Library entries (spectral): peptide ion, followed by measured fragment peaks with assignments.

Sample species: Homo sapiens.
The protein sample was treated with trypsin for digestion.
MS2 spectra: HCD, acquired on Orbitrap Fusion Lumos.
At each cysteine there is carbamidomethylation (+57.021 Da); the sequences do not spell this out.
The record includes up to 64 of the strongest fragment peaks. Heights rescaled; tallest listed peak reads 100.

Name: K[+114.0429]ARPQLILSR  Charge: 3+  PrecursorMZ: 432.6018
115.049 (13%)
120.080 (9%)
129.102 (100%)
130.086 (17%)
141.102 (25%)
147.112 (33%)
148.030 (8%)
175.118 (28%) y1
178.203 (21%)
178.222 (86%)
223.156 (20%)
251.149 (13%)
260.198 (12%)
262.150 (16%) y2
305.693 (14%)
319.136 (10%)
345.977 (16%)
362.025 (20%)
362.232 (17%)
375.234 (46%) y3
388.907 (14%)
389.248 (18%)
403.891 (12%)
411.977 (12%)
413.256 (20%)
413.930 (15%)
454.304 (16%)
488.319 (32%) y4
491.812 (16%) y8 2+
493.161 (11%)
513.422 (11%)
527.331 (36%) y9 2+
535.792 (12%)
551.355 (51%)
582.853 (12%)
591.379 (45%)
613.367 (20%)
619.879 (14%)
751.455 (22%)
Probability: 0.99

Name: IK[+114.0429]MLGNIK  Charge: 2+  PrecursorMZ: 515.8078
103.352 (8%)
111.941 (7%)
114.060 (7%)
120.080 (10%)
129.102 (30%) y1-H2O
130.086 (12%) y1-NH3
136.075 (12%)
144.024 (7%)
147.112 (18%) y1
175.118 (16%)
178.205 (18%)
178.225 (40%)
197.541 (9%)
240.132 (15%)
271.140 (50%)
316.366 (14%)
431.260 (26%) y4
459.268 (28%) y7 2+
509.911 (12%)
544.344 (26%) y5
675.387 (100%) y6
771.424 (18%) b6
917.520 (36%) y7
Probability: 0.99

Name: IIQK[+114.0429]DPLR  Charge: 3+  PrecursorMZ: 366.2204
109.815 (2%)
110.071 (3%)
115.050 (7%)
116.070 (3%)
120.080 (7%)
126.846 (3%)
129.102 (11%)
131.118 (6%)
133.695 (3%)
136.075 (9%)
141.101 (12%)
155.082 (3%)
175.119 (33%) y1
178.206 (17%)
178.226 (17%)
183.148 (6%)
193.132 (7%) y3 2+
199.180 (30%) a2
202.835 (4%)
227.173 (4%) b2
240.135 (6%)
244.165 (14%)
276.167 (4%)
288.203 (7%) y2
296.174 (4%)
297.156 (6%)
301.151 (7%)
343.204 (5%)
355.165 (5%)
368.230 (5%) y3-NH3
370.207 (7%)
374.930 (4%)
385.256 (100%) y3
398.229 (4%)
398.720 (18%)
412.184 (6%)
426.739 (7%) y6-H2O 2+
468.222 (8%)
475.278 (5%)
500.287 (16%) y4
739.414 (7%)
742.426 (8%) y5
743.414 (5%)
756.424 (5%)
854.469 (5%)
890.687 (5%)
Probability: 0.99

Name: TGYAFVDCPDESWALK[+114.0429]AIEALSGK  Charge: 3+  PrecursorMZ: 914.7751
159.091 (11%) W immonium
163.743 (4%)
178.213 (100%)
191.118 (6%) AF-CO internal
202.392 (4%)
204.135 (8%) y2
219.113 (7%) AF internal
246.030 (4%)
277.115 (6%)
291.166 (21%) y3
314.182 (7%) K[+114.0429]A internal
322.140 (39%) b3
342.128 (8%) PDE internal
343.127 (4%)
393.176 (22%) b4
404.251 (12%) y4
447.865 (4%)
475.285 (10%) y5
494.233 (5%)
512.246 (9%)
522.231 (7%) b5-H2O
604.331 (18%) y6
717.412 (16%) y7
788.452 (39%) y8
838.314 (7%)
907.447 (7%)
916.457 (6%)
980.539 (5%)
986.992 (7%)
994.995 (13%) y17 2+
995.494 (24%) y17 2+ isotope
1030.590 (18%) y9
1052.497 (13%) y18 2+
1053.008 (21%)
1053.999 (9%)
1079.442 (9%)
1081.453 (6%)
1102.037 (15%) y19 2+
1102.542 (28%) y19 2+ isotope
1143.665 (21%) y10
1145.657 (9%)
1175.567 (11%) y20 2+
1176.074 (18%) y20 2+ isotope
1177.553 (7%)
1208.494 (7%)
1209.504 (9%)
1214.714 (22%) y11
1400.777 (14%) y12
1487.829 (8%) y13
1488.808 (14%)
1617.882 (8%)
1828.906 (9%)
1829.940 (8%)
Probability: 0.99

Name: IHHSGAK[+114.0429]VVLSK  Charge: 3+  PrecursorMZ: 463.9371
129.102 (86%) y1-H2O
130.086 (17%) y1-NH3
136.076 (14%)
141.102 (26%)
146.030 (8%)
147.112 (49%) y1
147.965 (9%)
166.061 (23%)
172.010 (9%)
178.204 (27%)
178.223 (85%)
216.134 (12%) y2-H2O
223.154 (13%) a2
234.123 (13%)
234.145 (65%) y2
242.183 (12%)
251.149 (30%) b2
275.123 (22%)
275.882 (12%)
287.063 (10%)
341.014 (12%)
342.018 (27%)
343.016 (43%)
347.230 (44%) y3
359.028 (42%)
360.029 (62%)
361.027 (100%)
388.212 (16%) b3
414.223 (15%) b7-H2O 2+
428.992 (12%)
430.090 (24%)
430.244 (17%)
431.088 (90%)
444.932 (18%)
446.296 (36%) y4
447.115 (17%)
458.756 (11%)
545.365 (40%) y5
570.337 (21%) y10 2+
570.820 (12%)
603.306 (13%) b6
620.326 (25%)
639.360 (22%)
719.355 (13%)
729.394 (24%)
730.407 (24%)
845.457 (14%)
1253.282 (14%)
Probability: 0.99